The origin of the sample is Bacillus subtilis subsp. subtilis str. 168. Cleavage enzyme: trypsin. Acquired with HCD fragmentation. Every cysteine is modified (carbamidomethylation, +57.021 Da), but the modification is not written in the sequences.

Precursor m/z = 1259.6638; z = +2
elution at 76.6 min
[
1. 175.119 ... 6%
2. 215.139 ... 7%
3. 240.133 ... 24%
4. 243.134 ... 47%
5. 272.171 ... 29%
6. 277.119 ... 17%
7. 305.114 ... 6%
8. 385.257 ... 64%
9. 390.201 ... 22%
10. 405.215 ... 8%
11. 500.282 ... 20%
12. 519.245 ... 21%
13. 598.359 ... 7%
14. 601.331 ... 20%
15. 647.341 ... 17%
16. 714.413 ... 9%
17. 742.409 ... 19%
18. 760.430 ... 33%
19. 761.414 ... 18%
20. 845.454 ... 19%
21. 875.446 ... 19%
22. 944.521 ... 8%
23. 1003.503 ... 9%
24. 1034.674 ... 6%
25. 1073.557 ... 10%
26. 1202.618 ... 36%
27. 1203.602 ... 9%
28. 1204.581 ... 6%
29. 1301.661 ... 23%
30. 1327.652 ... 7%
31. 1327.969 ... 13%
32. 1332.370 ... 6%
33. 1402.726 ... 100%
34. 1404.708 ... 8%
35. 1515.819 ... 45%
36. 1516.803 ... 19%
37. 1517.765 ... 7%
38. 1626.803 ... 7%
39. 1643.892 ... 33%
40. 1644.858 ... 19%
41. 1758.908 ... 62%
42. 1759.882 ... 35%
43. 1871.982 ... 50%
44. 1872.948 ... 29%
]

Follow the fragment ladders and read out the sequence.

The precursor at m/z 1259.6638 with charge 2+ has a neutral mass of 2517.313 Da.

y-ion ladder, read starting at the C-terminus, from H2O plus a proton (19.018):
y1 175.119: +156.101 = R
y2 272.171: +97.052 = P
y3 385.257: +113.086 = L/I
y4 500.282: +115.025 = D
y5 601.331: +101.049 = T
y6 714.413: +113.082 = L/I
y7 845.454: +131.041 = M
y8 944.521: +99.067 = V
y9 1073.557: +129.036 = E
y10 1202.618: +129.061 = E
y12 1402.726: +200.108 = possibly L/I + S, or T + V (order not shown)
y13 1515.819: +113.093 = L/I
y14 1643.892: +128.073 = Q
y15 1758.908: +115.016 = D
y16 1871.982: +113.074 = L/I
Intact peptide (MH+) less the final y ion: 646.34 = an unread stretch

b ladder from the N-terminus, baseline proton = 1.007:
b2 243.134: +242.127 = possibly E + L/I, or K + N (order not shown)
b3 390.201: +147.067 = F
b4 519.245: +129.044 = E
b5 647.341: +128.096 = K
b6 760.430: +113.089 = L/I
b7 875.446: +115.016 = D
b8 1003.503: +128.057 = Q

Combined: [242.127 Da]FEKLDQL[200.108 Da]EEVMLTDLPR. These steps give only the mass of each gap. Any L could be I.

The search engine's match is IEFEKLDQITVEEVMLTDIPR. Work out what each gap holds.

242.127: IE, 242.127 by calculation
200.108: TV, 200.116 by calculation
Its calculated mass is 2517.304 Da, and the precursor gives 2517.313.

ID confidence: secure, 99%
Fragment assignments: 175.119 = y1 | 215.139 = a2 | 243.134 = b2 | 272.171 = y2 | 277.119 = int. EF | 385.257 = y3 | 390.201 = b3 | 405.215 = int. FEK | 500.282 = y4 | 519.245 = b4 | 601.331 = y5 | 647.341 = b5 | 714.413 = y6 | 742.409 = b6-H2O | 760.430 = b6 | 845.454 = y7 | 875.446 = b7 | 944.521 = y8 | 1003.503 = b8 | 1073.557 = y9 | 1202.618 = y10 | 1301.661 = y11 | 1402.726 = y12 | 1515.819 = y13 | 1643.892 = y14 | 1758.908 = y15 | 1871.982 = y16